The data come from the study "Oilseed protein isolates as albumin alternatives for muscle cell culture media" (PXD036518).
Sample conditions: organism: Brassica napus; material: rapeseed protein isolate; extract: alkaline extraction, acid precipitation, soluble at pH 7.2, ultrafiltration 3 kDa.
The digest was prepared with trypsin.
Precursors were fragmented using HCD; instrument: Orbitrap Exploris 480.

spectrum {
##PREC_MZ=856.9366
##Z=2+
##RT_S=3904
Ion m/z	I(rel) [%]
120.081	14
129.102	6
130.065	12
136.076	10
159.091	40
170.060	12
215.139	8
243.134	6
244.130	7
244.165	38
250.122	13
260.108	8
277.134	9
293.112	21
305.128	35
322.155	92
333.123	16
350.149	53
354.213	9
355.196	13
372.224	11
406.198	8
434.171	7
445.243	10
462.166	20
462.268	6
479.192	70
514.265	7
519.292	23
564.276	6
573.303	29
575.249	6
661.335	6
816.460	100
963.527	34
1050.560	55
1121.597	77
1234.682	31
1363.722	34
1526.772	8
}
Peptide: WYEIASFPSIFQPK
Certainty: 0.99
Other candidates: n/a
Mods: none
Molecular formula: C85H117N17O21
Theoretical neutral mass: 1711.8610 Da
Precursor mass error: -1.4 ppm
Share of listed intensity explained: 82%
Backbone bonds with an ion: 9 of 13
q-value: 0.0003
Neutral mass: 1711.859 Da
Order taken from the database: W1-Y2, P8-I10, P13-K14
Fragment annotation: y7 = 816.460; a2 = 322.155; y10 = 1121.597; b3 = 479.192; y9 = 1050.560; b2 = 350.149; Imm-W = 159.091; y2 = 244.165; y8 = 963.527; y12 = 1363.722; y11 = 1234.682; int(PSIFQ) = 573.303; y4 = 519.292; int(YE) = 293.112; Imm-F = 120.081; y3-17 = 355.196; y3 = 372.224; int(FPSI) = 445.243; Imm-Y = 136.076; y3-18 = 354.213; int(YEI) = 406.198; int(EI-28) = 215.139; y1-18 = 129.102; int(EI) = 243.134